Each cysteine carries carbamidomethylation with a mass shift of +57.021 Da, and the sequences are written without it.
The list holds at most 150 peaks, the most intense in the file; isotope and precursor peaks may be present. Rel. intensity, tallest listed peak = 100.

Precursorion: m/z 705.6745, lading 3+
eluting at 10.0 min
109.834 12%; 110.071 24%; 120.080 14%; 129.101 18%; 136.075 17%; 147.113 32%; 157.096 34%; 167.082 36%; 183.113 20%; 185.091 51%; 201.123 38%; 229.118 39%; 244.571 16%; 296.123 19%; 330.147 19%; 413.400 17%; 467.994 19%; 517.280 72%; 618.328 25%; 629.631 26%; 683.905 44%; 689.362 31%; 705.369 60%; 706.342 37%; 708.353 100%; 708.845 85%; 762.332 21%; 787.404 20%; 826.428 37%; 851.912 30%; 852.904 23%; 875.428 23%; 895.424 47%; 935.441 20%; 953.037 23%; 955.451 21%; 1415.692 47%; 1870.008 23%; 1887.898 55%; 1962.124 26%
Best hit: LDPSEGTPSYLEHATPCIK
Est. probability: 0.99
Modifications: only the fixed ones | Monoisotopic mass: 2113.9990 Da | Precursor mass error: +1.3 ppm | Bond coverage: 9 of 18 | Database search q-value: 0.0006 | Measured neutral mass: 2114.002 Da
Fragment annotation: y1 +K 147.11; y4 +PCI 517.28; y5 +T 618.33; y6 +A 689.36; y7 +H 826.43; y12 1415.69; y12(2+) 708.35; y15(2+) +EGT 851.91; y16(2+) +S 895.42; b2 +LD 229.12; y1-18 129.10; y17-17(2+) 935.44; a2 201.12; internal PS-28 157.10; internal PS-18 167.08; internal PS 185.09; Imm-H 110.07; Imm-Y 136.08

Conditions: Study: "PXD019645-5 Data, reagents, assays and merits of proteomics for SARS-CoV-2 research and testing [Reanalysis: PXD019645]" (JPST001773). The digest was prepared with trypsin. The peptides were measured on Orbitrap Fusion Lumos.